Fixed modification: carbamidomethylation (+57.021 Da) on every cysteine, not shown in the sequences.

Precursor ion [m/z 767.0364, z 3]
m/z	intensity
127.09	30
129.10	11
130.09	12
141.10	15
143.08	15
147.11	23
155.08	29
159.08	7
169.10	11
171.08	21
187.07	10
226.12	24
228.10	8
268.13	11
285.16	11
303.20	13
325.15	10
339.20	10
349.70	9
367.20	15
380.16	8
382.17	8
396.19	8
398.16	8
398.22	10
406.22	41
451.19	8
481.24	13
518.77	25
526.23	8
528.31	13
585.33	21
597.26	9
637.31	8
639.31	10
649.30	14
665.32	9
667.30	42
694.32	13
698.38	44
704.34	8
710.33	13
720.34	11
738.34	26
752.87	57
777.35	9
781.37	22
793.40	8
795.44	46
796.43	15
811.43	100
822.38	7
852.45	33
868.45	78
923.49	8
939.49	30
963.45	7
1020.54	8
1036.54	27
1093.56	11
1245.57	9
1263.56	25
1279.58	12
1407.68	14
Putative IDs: {"GEGGPP[+15.9949]GVAGPP[+15.9949]GGSGPAGP[+15.9949]P[+15.9949]GPQGVK": "medium", "GEGGPP[+15.9949]GVAGPP[+15.9949]GGSGP[+15.9949]AGPP[+15.9949]GPQGVK": "very low"}
The fragments leave the site open.
Explained peaks under the best match:
* 127.09 = int GP-CO
* 129.10 = y1-H2O+
* 130.09 = y1-NH3+
* 141.10 = int PA-CO
* 143.08 = int P[+15.9949]G-CO
* 147.11 = y1+
* 155.08 = int GP
* 159.08 = a2+
* 169.10 = int PA
* 171.08 = int P[+15.9949]G
* 187.07 = b2+
* 226.12 = int PQ
* 228.10 = int P[+15.9949]GG
* 268.13 = int GPP[+15.9949]
* 285.16 = int QGV
* 303.20 = y3+
* 325.15 = int GGPP[+15.9949]
* 349.70 = y7++
* 367.20 = int PP[+15.9949]GV
* 380.16 = b5-H2O+
* 396.19 = int P[+15.9949]GPQ
* 398.16 = b5+
* 406.22 = y8++
* 518.77 = y11++
* 528.31 = y5+
* 585.33 = y6+
* 639.31 = y15-NH3++
* 667.30 = b8+
* 698.38 = y7+
* 704.34 = y16++
* 720.34 = b9-H2O+
* 738.34 = b9+
* 752.87 = y17++
* 777.35 = b10-H2O+
* 781.37 = y18++
* 811.43 = y8+
* 868.45 = y9+
* 939.49 = y10+
* 1036.54 = y11+
* 1093.56 = y12+
* 1263.56 = b16+
* 1407.68 = y16+

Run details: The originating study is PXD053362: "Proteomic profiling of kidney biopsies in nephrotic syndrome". Sample species: Homo sapiens. The sample: material: laser-microdissected kidney biopsy tissue (FFPE); clinical group: idiopathic nephrotic syndrome. Proteins were digested with trypsin. Tandem mass spectra were obtained on Orbitrap Exploris 480 by means of HCD fragmentation.